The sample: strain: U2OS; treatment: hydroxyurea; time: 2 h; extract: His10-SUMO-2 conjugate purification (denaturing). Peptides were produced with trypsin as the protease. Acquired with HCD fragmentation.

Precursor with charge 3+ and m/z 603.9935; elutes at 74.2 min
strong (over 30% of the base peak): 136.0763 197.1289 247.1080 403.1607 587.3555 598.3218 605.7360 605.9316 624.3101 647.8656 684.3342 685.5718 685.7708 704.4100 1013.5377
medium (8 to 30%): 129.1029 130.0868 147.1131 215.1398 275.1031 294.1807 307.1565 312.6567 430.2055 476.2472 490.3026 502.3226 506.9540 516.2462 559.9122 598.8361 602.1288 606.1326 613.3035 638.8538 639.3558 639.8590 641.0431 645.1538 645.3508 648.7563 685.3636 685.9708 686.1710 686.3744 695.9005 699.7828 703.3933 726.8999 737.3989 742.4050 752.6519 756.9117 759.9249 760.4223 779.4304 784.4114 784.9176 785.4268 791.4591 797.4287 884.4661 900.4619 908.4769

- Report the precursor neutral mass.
  The value is 1808.959 Da, the product of (m/z − 1.00728) and 3.

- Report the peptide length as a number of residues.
  The peptide has 15 residues.

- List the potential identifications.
  (-17.03)-QYQIVERIIAHSNQK [almost certain, 99%]

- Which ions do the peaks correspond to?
  y1-H2O = 129.1029; y1-NH3 = 130.0868; imm. Y = 136.0763; y1 = 147.1131; a2 = 247.1080; b2 = 275.1031; y5^2 = 307.1565; b3 = 403.1607; y4 = 476.2472; b4 = 516.2462; y5 = 613.3035; y11-H2O^2 = 638.8538; y11-NH3^2 = 639.3558; y11-NH3^2 isotope = 639.8590; y11^2 = 647.8656; y6 = 684.3342; y12-NH3^2 = 695.9005; y12^2 = 704.4100; y13-NH3^2 = 759.9249; y13-NH3^2 isotope = 760.4223; y7 = 797.4287; b7 = 900.4619; b8 = 1013.5377

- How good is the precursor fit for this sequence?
  Since the calculated m/z is 603.9917, the error works out to +2.9 ppm.

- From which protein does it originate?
  Chromodomain-helicase-DNA-binding protein 1 (CHD1, O14646), residues 387 to 401.

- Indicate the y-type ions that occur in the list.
  y1, y4, y5, y6, y7, y11 and y12.